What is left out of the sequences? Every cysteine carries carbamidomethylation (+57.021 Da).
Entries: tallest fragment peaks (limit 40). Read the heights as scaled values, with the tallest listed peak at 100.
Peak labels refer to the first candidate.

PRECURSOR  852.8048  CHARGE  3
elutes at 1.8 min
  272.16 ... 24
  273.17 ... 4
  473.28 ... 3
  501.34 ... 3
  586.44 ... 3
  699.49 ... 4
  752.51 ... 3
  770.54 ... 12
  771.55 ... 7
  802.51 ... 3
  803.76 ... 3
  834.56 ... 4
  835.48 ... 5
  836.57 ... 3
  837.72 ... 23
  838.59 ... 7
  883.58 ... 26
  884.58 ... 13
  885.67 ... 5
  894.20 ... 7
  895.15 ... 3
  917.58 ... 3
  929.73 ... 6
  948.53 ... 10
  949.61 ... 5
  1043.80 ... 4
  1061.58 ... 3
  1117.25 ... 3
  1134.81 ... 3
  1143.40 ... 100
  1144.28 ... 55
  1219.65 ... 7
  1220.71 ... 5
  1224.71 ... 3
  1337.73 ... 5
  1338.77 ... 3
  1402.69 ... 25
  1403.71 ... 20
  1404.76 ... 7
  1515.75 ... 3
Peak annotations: 272.16: y2; 1219.65: y11; 837.72: y15++; 894.20: y16++; 929.73: y17++; 1043.80: y19++; 1117.25: y20++; 586.44: b5; 699.49: b6; 770.54: b7; 883.58: b8; 1224.71: b11; 1337.73: b12; 1143.40: b21++; 834.56: y7-NH3; 948.53: y8-H2O; 752.51: b7-H2O; 771.55: b7 M+1; 884.58: b8 M+1; 949.61: y8-H2O M+1; 1220.71: y11 M+1; 1338.77: b12 M+1
Sequences that fit:
  LPLFDLAIPTE(+14.02)LPGVDTHILDPR: low
Neutral mass: 2555.393 Da

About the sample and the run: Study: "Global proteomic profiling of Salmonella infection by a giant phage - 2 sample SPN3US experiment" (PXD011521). Enzymatic digestion was performed using trypsin. Which instrument? LTQ Orbitrap Velos. The fragment scans are low resolution (about ±0.5 m/z).